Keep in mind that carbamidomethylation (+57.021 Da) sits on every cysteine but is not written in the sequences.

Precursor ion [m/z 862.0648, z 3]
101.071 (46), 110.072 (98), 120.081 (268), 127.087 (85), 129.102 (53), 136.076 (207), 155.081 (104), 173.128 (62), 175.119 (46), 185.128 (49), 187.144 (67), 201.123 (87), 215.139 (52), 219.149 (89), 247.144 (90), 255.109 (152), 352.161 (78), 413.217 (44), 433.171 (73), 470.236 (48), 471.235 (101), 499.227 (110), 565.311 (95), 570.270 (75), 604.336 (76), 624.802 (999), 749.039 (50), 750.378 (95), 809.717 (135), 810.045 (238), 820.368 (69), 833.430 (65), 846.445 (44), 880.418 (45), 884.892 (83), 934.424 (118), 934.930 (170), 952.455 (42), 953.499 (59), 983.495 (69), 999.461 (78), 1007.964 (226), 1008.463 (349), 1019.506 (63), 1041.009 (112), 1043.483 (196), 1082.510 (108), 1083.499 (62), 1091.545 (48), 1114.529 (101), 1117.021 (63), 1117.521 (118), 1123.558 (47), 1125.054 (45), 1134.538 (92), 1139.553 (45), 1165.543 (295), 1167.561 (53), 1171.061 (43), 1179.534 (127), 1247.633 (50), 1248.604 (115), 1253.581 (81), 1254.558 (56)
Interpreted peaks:
y1+ +R: 175.119
y5+: 565.311
y8+ +AED: 880.418
y11+ +PRD: 1248.604
y11++: 624.802
y14++ +FED: 820.368
y15++ +E: 884.892
y16++ +V: 934.424
y17++ +F: 1007.964
y18++ +A: 1043.483
y19++ +F: 1117.021
y20++ +P: 1165.543
y21+++ +P: 809.717
b3+ +(+43.01)-GGP: 255.109
b4+ +P: 352.161
b5+ +F: 499.227
b6+ +A: 570.270
y17-NH3++: 999.461
a5+: 471.235
int(GP-CO): 127.087
int(GP): 155.081
int(FV-CO): 219.149
int(FV): 247.144
int(PPFA): 413.217
immonium F: 120.081
immonium Y: 136.076
y21+++ iso1: 810.045
y16++ iso1: 934.930
y17++ iso1: 1008.463
y19++ iso1: 1117.521
Peptide: (+43.01)-GGPPFAFVEFEDPRDAEDAVYGR (prob. 0.99)
PTMs: carbamylation on the N-terminus
Monoisotopic mass: 2583.1666 Da
Mass error: +2.3 ppm
Matched intensity: 68%
From protein: Serine/arginine-rich splicing factor 1 (SRSF1, Q07955)
Protein positions: 52-74
Species: Homo sapiens
Neutral mass: 2583.173 Da

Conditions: Organism of origin: Homo sapiens. Conditions of this sample: extract: whole proteome; method: triplex SILAC (light/medium/heavy), basic reversed-phase fractionation, Q Exactive; silac mix: light lenalidomide 1 uM, medium lenalidomide 10 uM, heavy DMSO; fraction: 04. The proteins were cleaved with trypsin. How were the ions fragmented? By HCD.